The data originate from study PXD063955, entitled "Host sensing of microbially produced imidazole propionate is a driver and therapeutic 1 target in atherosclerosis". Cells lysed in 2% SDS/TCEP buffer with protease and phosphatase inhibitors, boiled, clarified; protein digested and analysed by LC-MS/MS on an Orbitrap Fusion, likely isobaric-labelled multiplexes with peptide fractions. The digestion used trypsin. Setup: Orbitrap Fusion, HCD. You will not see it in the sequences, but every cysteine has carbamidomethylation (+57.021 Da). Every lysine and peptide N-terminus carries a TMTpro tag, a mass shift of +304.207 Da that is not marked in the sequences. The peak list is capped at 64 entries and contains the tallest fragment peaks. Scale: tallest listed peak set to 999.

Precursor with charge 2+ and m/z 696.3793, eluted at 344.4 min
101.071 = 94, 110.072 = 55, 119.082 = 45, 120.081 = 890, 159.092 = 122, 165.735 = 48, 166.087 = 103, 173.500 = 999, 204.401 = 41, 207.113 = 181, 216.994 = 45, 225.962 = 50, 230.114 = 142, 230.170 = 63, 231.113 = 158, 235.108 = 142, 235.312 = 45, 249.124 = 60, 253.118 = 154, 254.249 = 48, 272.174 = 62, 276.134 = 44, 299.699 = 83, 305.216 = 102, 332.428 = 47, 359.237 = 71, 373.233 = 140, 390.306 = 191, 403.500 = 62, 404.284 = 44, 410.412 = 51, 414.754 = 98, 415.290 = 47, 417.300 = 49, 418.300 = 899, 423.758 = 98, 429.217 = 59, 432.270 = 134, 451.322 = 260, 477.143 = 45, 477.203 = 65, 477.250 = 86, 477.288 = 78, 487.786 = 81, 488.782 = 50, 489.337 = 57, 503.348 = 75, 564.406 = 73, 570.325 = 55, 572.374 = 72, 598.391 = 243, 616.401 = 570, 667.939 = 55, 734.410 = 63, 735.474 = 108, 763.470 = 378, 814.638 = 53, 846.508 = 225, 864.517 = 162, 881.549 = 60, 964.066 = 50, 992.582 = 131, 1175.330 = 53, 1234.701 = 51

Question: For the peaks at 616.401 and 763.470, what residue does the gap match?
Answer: Between the peaks lies a gap of 147.069, matching phenylalanine (F), for which the residue mass is 147.068.

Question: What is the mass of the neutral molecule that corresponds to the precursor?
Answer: 1390.744 Da, calculated as (m/z − 1.00728) × 2.

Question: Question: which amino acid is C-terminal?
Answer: Phenylalanine [F].

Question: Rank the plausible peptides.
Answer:
* LPTFTQFSF (confidence 99%)

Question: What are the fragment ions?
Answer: 101.07: Q immonium, 120.08: F immonium, 166.09: y1, 230.11: int. TQ, 231.11: int. TF-H2O, 235.11: y2-H2O, 249.12: int. TF, 253.12: y2, 276.13: int. QF, 305.22: tag ion, 390.31: a1, 418.30: b1, 598.39: b3-H2O, 616.40: b3, 735.47: a4, 763.47: b4, 846.51: b5-H2O, 864.52: b5, 992.58: b6

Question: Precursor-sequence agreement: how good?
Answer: Computed m/z 696.3801, giving -1.2 ppm error.

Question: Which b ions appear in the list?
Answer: b1, b3, b4, b5 and b6.

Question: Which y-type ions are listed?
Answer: y1 and y2.

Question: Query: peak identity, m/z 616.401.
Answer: At m/z 616.401: b3, corresponding to the first 3 residues (LPT), charge 1+.